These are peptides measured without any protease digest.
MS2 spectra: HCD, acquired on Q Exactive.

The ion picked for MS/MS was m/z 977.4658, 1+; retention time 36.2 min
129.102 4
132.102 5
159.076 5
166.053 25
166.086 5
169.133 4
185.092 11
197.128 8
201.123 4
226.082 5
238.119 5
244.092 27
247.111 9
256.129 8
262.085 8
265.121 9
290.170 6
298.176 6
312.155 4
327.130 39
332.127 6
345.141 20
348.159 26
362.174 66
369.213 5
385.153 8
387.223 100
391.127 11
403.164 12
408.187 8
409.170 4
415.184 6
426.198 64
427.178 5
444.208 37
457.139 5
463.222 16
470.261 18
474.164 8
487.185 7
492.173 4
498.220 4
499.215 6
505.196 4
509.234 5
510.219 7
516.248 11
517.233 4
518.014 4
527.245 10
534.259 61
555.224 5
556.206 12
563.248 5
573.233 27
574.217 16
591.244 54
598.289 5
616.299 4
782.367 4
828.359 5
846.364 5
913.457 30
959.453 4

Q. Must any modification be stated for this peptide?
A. Yes, list oxidation on M5.

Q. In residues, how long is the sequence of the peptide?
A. Residues: 9.

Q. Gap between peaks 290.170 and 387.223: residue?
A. Here the gap is 97.053, a match for proline (P) with its residue mass of 97.053.

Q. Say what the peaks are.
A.
y1: 132.102
y3: 290.170
y4: 387.223
y5: 534.259
b2: 244.092
b3: 345.141
b4: 444.208
b5: 591.244
b8: 846.364
y4-H2O: 369.213
y5-CH4SO: 470.261
y5-H2O: 516.248
b4-H2O: 426.198
b4-NH3: 427.178
b5-CH4SO: 527.245
b5-H2O: 573.233
b5-NH3: 574.217
b8-CH4SO: 782.367
b8-H2O: 828.359
a5: 563.248
precursor-CH4SO: 913.457
precursor-H2O: 959.453
internal SA: 159.076
internal PS: 185.092
internal TV: 201.123
internal PSA-H2O: 238.119
internal VM[+15.9949]: 247.111
internal PSA: 256.129
internal M[+15.9949]PS: 332.127
internal TVM[+15.9949]: 348.159
internal M[+15.9949]PSA: 403.164

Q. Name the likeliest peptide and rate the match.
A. NETVM[+15.9949]PSAL (prob. 90%)

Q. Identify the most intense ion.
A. At m/z 387.223 the ion is y4, which denotes the last 4 residues (PSAL), charge 1+.